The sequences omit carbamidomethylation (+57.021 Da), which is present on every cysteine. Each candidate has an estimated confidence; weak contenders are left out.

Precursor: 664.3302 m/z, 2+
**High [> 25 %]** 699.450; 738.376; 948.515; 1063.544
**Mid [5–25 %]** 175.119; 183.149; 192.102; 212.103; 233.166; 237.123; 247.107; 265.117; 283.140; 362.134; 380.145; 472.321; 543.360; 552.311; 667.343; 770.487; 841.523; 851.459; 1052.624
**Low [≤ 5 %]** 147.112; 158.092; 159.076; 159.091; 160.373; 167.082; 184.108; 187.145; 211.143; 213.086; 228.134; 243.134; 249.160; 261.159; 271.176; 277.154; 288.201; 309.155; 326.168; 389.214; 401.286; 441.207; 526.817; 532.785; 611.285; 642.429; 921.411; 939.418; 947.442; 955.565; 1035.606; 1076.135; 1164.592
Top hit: YTDPIADYLTR [0.98]
Chemical formula: C60H90N14O20; Monoisotopic mass: 1326.6456 Da; Share of listed intensity explained: 58%; Cleavages seen: 9 of 10; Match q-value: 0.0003; Source protein: Small ribosomal subunit protein uS8 (rpsH, A5FN07); Neutral mass: 1326.646 Da; Stretches of unproven order: L9-T10
What each peak is: y8 (948.515), y6 (738.376), y9 (1063.544), a2 (237.123), y4 (552.311), b2 (265.117), y5 (667.343), y1 (175.119), y7 (851.459), b2-H2O (247.107), b3-H2O (362.134), internal-PI-CO (183.149), b3 (380.145), internal-PI (211.143), y10 (1164.592), b8 (939.418), b8-H2O (921.411), y1-NH3 (158.092), internal-DP (213.086), internal-YL (277.154), internal-YL-CO (249.160)

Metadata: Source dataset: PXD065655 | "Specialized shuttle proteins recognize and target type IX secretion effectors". The sample was sourced from Flavobacterium johnsoniae. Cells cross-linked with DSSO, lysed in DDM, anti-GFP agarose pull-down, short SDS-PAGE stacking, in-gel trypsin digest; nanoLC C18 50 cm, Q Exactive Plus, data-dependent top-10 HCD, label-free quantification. Digestion enzyme: trypsin. The measurements were made on Q Exactive Plus. Processing: isotope clusters collapsed and converted to charge 1; other peaks left as measured.